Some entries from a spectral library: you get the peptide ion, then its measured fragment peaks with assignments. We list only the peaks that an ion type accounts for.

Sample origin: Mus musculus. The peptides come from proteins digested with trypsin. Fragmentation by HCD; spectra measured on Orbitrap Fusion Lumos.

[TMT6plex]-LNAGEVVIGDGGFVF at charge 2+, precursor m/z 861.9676
120.0808 (0.28) <imm. F>
166.0862 (0.03) <y1>
230.0771 (0.04) <internal GDG>
230.1702 (0.15) <intact tag>
262.1188 (0.03) <internal GGF>
265.1548 (0.03) <y2>
286.1398 (0.03) <internal GEV>
287.0988 (0.04) <internal GDGG>
315.2596 (0.02) <a1>
343.2546 (0.05) <b1>
457.2975 (0.08) <b2>
500.3398 (0.03) <a3>
528.3350 (0.07) <b3>
585.3565 (0.07) <b4>
686.4033 (0.08) <a5>
714.3988 (0.80) <b5>
785.4723 (0.11) <a6>
795.4572 (0.02) <b6-H2O>
813.4670 (1.00) <b6>
884.5405 (0.05) <a7>
894.5250 (0.03) <b7-H2O>
912.5351 (0.93) <b7>
1025.6194 (0.20) <b8>
1082.6410 (0.05) <b9>
1197.6675 (0.08) <b10>
1254.6906 (0.04) <b11>
1311.7103 (0.13) <b12>
Assignment confidence: high

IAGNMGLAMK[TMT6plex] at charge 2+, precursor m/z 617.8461
157.1335 (0.13) <a2>
172.0716 (0.07) <internal GN>
185.1284 (0.17) <b2>
218.0958 (0.02) <internal NM-CO>
230.1701 (0.31) <intact tag>
242.1497 (0.09) <b3>
243.1086 (0.16) <internal AGN>
246.0905 (0.04) <internal NM>
302.1535 (0.04) <internal MGL>
303.1125 (0.05) <internal GNM>
328.1983 (0.04) <a4>
339.1665 (0.04) <b4-NH3>
356.1930 (0.08) <b4>
360.1333 (0.03) <internal GNMG>
374.1495 (0.04) <internal AGNM>
376.2757 (0.50) <y1>
470.2068 (0.03) <b5-NH3>
487.2338 (0.04) <b5>
507.3162 (0.66) <y2>
527.2281 (0.10) <b6-NH3>
578.3534 (1.00) <y3>
691.4372 (0.33) <y4>
748.4583 (0.92) <y5>
879.4985 (0.23) <y6>
993.5400 (0.04) <y7>
1033.5361 (0.03) <y8-NH3>
1050.5623 (0.10) <y8>
1121.5963 (0.04) <y9>
Assignment confidence: high

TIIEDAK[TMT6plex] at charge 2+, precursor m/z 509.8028
187.1440 (1.00) <a2>
197.1285 (0.01) <b2-H2O>
199.1805 (0.03) <internal II-CO>
215.1390 (0.44) <b2>
227.1751 (0.01) <internal II>
230.1702 (0.16) <intact tag>
243.1339 (0.08) <internal IE>
328.2234 (0.02) <b3>
358.1611 (0.03) <internal IED>
376.2758 (0.30) <y1>
447.3130 (0.67) <y2>
544.3297 (0.02) <y3-H2O>
562.3397 (0.56) <y3>
673.3716 (0.11) <y4-H2O>
691.3821 (0.58) <y4>
786.4577 (0.01) <y5-H2O>
804.4658 (0.41) <y5>
Assignment confidence: high

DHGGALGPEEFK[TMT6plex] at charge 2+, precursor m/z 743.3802
120.0809 (0.08) <imm. F>
195.0876 (0.04) <internal HG>
225.0981 (0.24) <a2>
227.1025 (0.06) <internal PE>
230.1701 (0.51) <intact tag>
235.0825 (0.09) <b2-H2O>
253.0932 (1.00) <b2>
292.1039 (0.06) <b3-H2O>
310.1148 (0.22) <b3>
323.1459 (0.10) <internal HGGA>
349.1255 (0.09) <b4-H2O>
356.1458 (0.04) <internal PEE>
367.1363 (0.36) <b4>
376.2759 (0.48) <y1>
410.1789 (0.18) <a5>
420.1634 (0.11) <b5-H2O>
438.1735 (0.59) <b5>
523.2616 (0.07) <a6>
523.3447 (0.27) <y2>
551.2582 (0.12) <b6>
608.2791 (0.05) <b7>
634.3746 (0.05) <y3-H2O>
652.3873 (0.24) <y3>
781.4297 (0.06) <y4>
878.4825 (0.34) <y5>
935.5043 (0.45) <y6>
1048.5892 (0.14) <y7>
1176.6501 (0.04) <y9>
1233.6672 (0.10) <y10>
Assignment confidence: high

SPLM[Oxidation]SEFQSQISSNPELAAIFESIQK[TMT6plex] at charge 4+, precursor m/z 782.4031
120.0806 (0.57) <imm. F>
173.1281 (0.07) <internal IS-CO>
198.0872 (0.08) <internal QS-H2O>
201.1232 (0.08) <internal IS>
216.0978 (0.10) <internal QS>
227.1025 (0.25) <internal PE>
230.1699 (0.29) <intact tag>
277.1180 (0.08) <internal EF>
340.1868 (0.19) <internal PEL>
341.1460 (0.06) <internal NPE>
358.1787 (0.07) <internal PLM[Oxidation]>
376.2757 (0.99) <y1>
411.2230 (0.12) <internal PELA>
445.2113 (0.14) <b4>
482.2607 (0.16) <internal PELAA>
487.3076 (0.26) <y2-NH3>
504.3342 (1.00) <y2>
574.2537 (0.06) <internal PLM[Oxidation]SE>
617.4182 (0.28) <y3>
643.2750 (0.13) <b6-H2O>
661.2856 (0.26) <b6>
704.4490 (0.45) <y4>
790.3433 (0.07) <b7-H2O>
808.3536 (0.24) <b7>
833.4923 (0.34) <y5>
936.4117 (0.26) <b8>
980.5601 (0.53) <y6>
1005.4333 (0.09) <b9-H2O>
1023.4442 (0.08) <b9>
1093.6445 (0.21) <y7>
1133.4897 (0.09) <b10-H2O>
1151.5028 (0.21) <b10>
1164.6825 (0.12) <y8>
1235.7189 (0.16) <y9>
1264.5892 (0.11) <b11>
1552.6915 (0.06) <b14>
Assignment confidence: fairly high

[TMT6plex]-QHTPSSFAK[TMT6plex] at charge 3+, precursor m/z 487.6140
120.0808 (0.19) <imm. F>
157.0972 (0.13) <internal PS-CO>
167.0816 (0.08) <internal PS-H2O>
185.0921 (0.10) <internal PS>
230.1703 (0.45) <intact tag>
248.1477 (0.29) <b2^2>
254.1137 (0.13) <internal PSS-H2O>
272.1243 (0.06) <internal PSS>
289.6664 (0.12) <b3-H2O^2>
298.6717 (0.28) <b3^2>
330.2343 (0.24) <a1>
338.1927 (0.06) <b4-H2O^2>
347.1982 (0.04) <b4^2>
358.2292 (0.82) <b1>
376.2762 (0.72) <y1>
381.7089 (0.10) <b5-H2O^2>
390.7141 (0.04) <b5^2>
425.2251 (0.05) <b6-H2O^2>
447.3134 (1.00) <y2>
467.2932 (0.29) <a2>
495.2883 (0.78) <b2>
552.3098 (0.45) <y8^2>
568.3411 (0.17) <a3>
578.3254 (0.10) <b3-H2O>
594.3820 (0.48) <y3>
596.3361 (0.36) <b3>
663.4030 (0.04) <y4-H2O>
681.4139 (0.66) <y4>
750.4351 (0.08) <y5-H2O>
768.4458 (0.67) <y5>
849.4424 (0.04) <b6-H2O>
865.4985 (0.31) <y6>
Assignment confidence: high